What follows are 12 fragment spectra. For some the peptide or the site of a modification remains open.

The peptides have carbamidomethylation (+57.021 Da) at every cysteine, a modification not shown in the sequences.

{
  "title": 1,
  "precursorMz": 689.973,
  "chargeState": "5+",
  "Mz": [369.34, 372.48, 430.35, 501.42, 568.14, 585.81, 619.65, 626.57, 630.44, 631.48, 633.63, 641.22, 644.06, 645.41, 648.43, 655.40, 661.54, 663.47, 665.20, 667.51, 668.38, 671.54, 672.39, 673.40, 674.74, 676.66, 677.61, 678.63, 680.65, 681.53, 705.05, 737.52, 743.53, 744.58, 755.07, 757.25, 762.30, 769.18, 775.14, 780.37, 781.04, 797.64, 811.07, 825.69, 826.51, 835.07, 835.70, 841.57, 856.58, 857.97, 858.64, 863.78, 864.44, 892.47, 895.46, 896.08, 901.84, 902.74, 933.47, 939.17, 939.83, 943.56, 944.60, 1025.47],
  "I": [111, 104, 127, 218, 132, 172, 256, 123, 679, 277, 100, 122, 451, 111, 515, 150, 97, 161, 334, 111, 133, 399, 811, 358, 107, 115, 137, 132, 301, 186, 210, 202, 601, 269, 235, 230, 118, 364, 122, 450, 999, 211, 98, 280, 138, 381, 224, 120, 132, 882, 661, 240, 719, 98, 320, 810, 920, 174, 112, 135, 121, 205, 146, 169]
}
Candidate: not identified

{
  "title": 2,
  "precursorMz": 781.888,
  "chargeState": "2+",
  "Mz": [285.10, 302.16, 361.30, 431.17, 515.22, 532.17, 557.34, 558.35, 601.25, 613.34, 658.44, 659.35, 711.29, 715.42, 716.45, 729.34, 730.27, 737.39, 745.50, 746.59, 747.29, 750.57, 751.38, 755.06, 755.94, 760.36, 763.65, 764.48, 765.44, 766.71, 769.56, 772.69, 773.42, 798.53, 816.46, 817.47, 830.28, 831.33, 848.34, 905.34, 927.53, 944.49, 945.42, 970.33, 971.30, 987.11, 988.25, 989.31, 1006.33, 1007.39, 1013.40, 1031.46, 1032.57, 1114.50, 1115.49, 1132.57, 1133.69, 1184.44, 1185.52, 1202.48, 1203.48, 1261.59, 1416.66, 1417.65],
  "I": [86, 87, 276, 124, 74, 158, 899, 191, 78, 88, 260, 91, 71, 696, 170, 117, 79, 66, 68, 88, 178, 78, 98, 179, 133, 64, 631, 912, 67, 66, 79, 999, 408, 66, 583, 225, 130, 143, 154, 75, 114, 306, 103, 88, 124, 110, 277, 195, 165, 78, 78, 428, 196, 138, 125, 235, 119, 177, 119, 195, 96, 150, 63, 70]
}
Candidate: unknown

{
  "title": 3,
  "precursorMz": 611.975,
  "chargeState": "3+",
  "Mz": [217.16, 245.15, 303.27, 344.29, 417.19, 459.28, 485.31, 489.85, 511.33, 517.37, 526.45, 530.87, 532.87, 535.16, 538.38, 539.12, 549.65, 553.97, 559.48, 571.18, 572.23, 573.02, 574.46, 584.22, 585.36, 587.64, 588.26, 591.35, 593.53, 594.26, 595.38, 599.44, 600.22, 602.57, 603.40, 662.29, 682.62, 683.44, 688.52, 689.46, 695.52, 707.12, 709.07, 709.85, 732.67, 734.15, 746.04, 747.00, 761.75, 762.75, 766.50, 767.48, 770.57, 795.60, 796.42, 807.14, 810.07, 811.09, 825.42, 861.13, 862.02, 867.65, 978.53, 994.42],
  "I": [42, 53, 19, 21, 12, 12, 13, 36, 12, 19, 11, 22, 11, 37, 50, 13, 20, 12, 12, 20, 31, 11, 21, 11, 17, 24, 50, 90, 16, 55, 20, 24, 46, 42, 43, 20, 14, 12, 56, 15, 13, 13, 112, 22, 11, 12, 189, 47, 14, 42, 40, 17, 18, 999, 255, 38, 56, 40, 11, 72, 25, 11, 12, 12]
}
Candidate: no reliable match

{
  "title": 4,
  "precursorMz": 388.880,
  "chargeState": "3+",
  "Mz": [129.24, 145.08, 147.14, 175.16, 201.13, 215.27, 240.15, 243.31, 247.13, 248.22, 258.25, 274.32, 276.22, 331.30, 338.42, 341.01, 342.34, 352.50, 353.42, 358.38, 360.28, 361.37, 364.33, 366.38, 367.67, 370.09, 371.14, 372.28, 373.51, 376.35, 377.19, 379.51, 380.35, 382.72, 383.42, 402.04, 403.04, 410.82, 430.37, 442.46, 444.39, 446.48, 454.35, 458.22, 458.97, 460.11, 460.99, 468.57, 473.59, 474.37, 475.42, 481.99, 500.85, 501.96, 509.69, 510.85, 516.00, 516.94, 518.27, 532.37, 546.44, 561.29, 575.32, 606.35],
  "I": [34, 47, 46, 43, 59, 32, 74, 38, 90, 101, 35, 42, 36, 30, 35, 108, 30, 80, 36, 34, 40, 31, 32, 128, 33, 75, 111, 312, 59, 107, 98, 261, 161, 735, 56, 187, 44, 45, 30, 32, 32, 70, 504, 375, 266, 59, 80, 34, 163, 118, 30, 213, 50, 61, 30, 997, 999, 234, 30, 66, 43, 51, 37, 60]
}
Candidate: no reliable match

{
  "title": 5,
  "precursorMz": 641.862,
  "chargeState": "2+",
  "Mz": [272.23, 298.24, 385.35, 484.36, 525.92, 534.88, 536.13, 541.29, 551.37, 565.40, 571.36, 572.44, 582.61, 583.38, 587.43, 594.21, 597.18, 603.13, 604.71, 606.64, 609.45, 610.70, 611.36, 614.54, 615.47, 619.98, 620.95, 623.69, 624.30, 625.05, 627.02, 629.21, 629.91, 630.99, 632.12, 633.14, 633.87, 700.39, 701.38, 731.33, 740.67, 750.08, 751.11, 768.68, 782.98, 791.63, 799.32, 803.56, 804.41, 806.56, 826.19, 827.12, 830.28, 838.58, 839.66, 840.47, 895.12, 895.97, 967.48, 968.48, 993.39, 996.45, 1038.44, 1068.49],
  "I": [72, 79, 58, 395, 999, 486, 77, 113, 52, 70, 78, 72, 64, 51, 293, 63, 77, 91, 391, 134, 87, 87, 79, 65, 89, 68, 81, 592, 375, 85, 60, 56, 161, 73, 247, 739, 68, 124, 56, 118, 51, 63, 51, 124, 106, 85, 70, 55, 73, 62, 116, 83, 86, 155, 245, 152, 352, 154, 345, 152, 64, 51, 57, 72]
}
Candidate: not identified

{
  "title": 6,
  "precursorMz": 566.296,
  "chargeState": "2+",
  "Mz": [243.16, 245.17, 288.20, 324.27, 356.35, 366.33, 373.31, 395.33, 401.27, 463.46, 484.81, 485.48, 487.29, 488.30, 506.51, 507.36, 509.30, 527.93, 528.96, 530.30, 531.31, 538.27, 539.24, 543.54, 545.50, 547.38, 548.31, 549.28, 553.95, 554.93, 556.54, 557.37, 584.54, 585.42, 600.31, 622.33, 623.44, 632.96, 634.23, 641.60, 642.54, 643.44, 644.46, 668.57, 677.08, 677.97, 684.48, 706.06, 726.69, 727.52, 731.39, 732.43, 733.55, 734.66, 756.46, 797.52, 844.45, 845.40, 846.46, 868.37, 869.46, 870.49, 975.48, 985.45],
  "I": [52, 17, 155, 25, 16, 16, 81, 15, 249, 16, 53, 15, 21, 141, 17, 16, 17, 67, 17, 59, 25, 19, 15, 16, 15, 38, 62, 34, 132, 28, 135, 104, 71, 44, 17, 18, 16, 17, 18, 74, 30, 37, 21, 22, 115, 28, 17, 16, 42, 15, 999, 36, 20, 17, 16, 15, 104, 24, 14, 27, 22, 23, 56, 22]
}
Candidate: GVMIPSDWVK (confidence 95%)
Modified residues: none; Formula: C52H82N12O14S; Monoisotopic mass: 1130.5794 Da; Cleavages seen: 5 of 9
Explained peaks: 547.38 y4 | 731.39 y6 | 844.45 y7 | 975.48 y8 | 488.30 y8++ | 288.20 b3 | 401.27 b4 | 985.45 b9 | 530.30 y4-NH3 | 868.37 b8-H2O | 373.31 a4 | 531.31 y4-NH3 isotope | 732.43 y6 isotope | 845.40 y7 isotope

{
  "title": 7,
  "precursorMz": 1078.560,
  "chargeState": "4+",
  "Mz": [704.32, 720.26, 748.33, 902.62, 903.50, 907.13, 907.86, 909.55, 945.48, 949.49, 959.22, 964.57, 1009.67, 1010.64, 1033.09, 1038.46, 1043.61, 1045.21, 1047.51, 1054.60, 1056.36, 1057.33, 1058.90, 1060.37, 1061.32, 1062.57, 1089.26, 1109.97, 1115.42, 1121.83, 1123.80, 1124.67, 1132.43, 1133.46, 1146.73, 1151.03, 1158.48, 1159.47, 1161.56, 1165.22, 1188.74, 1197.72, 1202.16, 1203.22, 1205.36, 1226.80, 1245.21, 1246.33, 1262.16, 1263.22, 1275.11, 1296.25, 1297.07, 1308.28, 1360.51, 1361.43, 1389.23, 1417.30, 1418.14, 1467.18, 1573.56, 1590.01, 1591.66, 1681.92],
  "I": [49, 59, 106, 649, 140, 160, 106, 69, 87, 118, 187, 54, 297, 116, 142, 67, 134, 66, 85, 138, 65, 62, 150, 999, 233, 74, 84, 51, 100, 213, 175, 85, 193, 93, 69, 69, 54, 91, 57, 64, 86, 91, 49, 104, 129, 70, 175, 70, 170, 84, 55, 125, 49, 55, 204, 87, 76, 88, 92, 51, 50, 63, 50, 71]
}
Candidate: no confident match

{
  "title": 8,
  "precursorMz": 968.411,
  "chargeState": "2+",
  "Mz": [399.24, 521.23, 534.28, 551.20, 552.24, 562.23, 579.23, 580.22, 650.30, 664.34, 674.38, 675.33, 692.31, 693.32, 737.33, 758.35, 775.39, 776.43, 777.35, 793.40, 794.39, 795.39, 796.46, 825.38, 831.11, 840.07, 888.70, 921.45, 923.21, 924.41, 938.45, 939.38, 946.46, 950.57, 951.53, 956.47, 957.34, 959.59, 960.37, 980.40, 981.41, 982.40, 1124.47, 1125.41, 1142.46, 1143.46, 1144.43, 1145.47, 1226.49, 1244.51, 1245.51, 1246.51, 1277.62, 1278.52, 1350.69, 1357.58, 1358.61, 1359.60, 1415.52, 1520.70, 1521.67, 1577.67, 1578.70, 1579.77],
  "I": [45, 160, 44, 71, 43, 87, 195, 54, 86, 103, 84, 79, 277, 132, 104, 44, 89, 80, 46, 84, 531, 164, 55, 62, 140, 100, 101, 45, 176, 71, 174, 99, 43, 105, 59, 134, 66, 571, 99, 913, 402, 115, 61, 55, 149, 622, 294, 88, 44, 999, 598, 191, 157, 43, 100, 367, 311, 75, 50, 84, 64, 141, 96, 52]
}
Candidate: unassigned

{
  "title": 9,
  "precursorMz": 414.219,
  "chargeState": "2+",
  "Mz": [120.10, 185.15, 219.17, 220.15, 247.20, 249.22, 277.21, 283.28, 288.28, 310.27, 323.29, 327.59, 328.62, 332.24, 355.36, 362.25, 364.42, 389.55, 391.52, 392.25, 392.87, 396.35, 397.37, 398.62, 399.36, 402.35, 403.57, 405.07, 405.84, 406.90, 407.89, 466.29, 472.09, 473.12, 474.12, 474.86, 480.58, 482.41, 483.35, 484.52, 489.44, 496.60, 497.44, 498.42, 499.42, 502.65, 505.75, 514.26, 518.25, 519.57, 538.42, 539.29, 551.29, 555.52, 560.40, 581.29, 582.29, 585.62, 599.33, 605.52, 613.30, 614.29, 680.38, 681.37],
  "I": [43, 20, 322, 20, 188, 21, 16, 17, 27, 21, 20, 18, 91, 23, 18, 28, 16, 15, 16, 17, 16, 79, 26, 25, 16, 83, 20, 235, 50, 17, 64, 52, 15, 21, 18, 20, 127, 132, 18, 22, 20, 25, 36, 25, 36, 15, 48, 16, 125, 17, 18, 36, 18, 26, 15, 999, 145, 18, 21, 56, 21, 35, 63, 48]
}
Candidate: FVDGVYK (confidence 75%)
Explained peaks: 310.27 y2 | 466.29 y4 | 581.29 y5 | 680.38 y6 | 247.20 b2 | 362.25 b3 | 518.25 b5 | 681.37 b6 | 219.17 a2 | 405.07 prec-H2O++ | 582.29 y5 isotope

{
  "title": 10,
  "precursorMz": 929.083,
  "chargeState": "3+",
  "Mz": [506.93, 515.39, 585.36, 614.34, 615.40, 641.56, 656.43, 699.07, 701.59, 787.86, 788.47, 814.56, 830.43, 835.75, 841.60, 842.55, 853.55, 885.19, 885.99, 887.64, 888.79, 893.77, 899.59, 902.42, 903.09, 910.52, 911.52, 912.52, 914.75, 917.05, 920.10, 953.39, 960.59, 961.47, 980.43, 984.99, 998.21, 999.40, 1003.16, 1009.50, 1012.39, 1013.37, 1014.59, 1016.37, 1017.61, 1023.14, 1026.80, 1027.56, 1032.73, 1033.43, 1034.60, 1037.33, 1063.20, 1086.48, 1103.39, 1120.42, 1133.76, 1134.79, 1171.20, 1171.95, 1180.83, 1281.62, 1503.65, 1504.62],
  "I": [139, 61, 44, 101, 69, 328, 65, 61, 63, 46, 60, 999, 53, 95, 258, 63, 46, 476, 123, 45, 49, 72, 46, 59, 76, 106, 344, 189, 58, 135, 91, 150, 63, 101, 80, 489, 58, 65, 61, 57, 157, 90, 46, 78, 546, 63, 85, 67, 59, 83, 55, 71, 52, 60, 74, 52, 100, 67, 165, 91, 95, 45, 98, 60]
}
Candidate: no confident match

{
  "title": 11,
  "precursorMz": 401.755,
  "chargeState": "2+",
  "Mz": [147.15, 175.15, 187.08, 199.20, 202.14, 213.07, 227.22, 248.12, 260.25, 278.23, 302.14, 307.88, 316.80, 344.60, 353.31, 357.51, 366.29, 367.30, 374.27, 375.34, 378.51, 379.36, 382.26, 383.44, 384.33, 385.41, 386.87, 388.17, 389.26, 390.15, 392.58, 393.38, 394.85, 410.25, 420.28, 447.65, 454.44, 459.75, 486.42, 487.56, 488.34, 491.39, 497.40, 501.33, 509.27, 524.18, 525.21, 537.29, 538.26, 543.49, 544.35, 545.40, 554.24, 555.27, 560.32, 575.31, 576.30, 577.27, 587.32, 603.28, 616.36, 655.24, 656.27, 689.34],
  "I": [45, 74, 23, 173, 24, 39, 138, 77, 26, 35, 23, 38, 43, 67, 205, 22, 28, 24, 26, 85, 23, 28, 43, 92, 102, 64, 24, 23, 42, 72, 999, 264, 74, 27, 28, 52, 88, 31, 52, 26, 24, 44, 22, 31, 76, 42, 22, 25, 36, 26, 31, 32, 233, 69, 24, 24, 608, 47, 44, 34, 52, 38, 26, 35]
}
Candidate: IISIQTK (confidence 45%)
Explained peaks: 147.15 y1 | 248.12 y2 | 576.30 y5 | 689.34 y6 | 227.22 b2 | 537.29 b5-H2O | 538.26 b5-NH3 | 199.20 a2 | 392.58 prec-H2O++ | 577.27 y5 isotope

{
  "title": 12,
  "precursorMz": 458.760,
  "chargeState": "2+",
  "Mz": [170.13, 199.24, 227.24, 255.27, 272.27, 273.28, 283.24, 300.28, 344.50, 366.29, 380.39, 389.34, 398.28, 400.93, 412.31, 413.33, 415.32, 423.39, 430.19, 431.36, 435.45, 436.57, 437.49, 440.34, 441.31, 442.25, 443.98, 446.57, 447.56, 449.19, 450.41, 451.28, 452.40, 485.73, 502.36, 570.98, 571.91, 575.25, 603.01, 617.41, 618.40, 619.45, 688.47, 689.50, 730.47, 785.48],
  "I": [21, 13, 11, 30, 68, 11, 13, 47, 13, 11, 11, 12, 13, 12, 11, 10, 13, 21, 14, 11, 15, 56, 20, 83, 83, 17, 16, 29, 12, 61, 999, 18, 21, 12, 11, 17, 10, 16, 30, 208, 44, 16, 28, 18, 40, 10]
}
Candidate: WLDILEK (confidence 60%)
Explained peaks: 617.41 y5 | 730.47 y6 | 300.28 b2 | 272.27 a2 | 618.40 y5 isotope

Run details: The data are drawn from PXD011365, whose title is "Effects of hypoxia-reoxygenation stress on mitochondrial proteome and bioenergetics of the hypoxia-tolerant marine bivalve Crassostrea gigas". Sample from Magallana gigas. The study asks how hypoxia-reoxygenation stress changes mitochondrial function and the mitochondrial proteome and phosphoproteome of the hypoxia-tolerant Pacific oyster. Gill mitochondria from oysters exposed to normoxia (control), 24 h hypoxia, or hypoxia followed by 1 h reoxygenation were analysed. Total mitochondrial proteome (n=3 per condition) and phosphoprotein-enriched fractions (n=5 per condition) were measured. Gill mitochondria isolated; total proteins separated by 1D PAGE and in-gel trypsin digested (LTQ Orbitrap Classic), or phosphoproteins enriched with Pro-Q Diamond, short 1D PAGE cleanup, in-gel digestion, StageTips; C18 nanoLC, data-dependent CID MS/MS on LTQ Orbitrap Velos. The peptides result from digestion with trypsin. Fragment tolerance: 0.5 m/z.